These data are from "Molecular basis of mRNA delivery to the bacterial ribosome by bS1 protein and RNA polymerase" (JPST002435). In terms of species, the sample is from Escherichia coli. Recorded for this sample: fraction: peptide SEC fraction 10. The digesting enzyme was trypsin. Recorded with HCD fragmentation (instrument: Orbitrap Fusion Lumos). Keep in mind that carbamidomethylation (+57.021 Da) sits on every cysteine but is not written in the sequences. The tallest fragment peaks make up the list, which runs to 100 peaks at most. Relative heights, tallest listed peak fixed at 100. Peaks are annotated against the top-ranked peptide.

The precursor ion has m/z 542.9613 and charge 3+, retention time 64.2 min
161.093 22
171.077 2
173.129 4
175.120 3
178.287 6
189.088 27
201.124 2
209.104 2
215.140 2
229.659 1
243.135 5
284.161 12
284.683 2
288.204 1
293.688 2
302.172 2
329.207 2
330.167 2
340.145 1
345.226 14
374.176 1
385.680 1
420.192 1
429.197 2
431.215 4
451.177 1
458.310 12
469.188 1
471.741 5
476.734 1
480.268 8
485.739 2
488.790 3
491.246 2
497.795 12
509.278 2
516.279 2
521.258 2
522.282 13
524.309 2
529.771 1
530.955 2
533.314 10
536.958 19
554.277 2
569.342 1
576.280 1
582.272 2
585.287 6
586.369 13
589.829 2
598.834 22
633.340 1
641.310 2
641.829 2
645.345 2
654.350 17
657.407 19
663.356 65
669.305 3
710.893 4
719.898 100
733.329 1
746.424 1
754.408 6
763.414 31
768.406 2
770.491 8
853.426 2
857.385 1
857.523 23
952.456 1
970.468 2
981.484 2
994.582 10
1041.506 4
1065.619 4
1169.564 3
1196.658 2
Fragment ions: 288.20 (y2), 345.23 (y3), 458.31 (y4), 229.66 (y4^2), 586.37 (y5), 293.69 (y5^2), 657.41 (y6), 329.21 (y6^2), 770.49 (y7), 857.52 (y8), 994.58 (y9), 497.80 (y9^2), 1065.62 (y10), 533.31 (y10^2), 1196.66 (y11), 598.83 (y11^2), 663.36 (y12^2), 719.90 (y13^2), 480.27 (y13^3), 763.41 (y14^2), 509.28 (y14^3), 189.09 (b2), 302.17 (b3), 431.22 (b4), 385.68 (b7^2), 857.39 (b8), 429.20 (b8^2), 970.47 (b9), 485.74 (b9^2), 1041.51 (b10), 521.26 (b10^2), 1169.56 (b11), 585.29 (b11^2), 641.83 (b12^2), 569.34 (y5-NH3), 488.79 (y9-H2O^2), 524.31 (y10-H2O^2), 589.83 (y11-H2O^2), 654.35 (y12-H2O^2), 710.89 (y13-H2O^2), 754.41 (y14-H2O^2), 171.08 (b2-H2O), 284.16 (b3-H2O), 420.19 (b8-H2O^2), 952.46 (b9-H2O), 476.73 (b9-H2O^2), 576.28 (b11-H2O^2), 161.09 (a2), 536.96 (prec-H2O^3), 173.13 (int. SI-CO), 201.12 (int. SI), 209.10 (int. AH), 215.14 (int. IE-CO), 243.14 (int. IE), 330.17 (int. SIE), 340.15 (int. MAH), 374.18 (int. IEM), 469.19 (int. EMAH)
Best candidate: TSIEMAHSLAQIGVR[Methyl], probability 0.80
Measured neutral mass: 1625.862 Da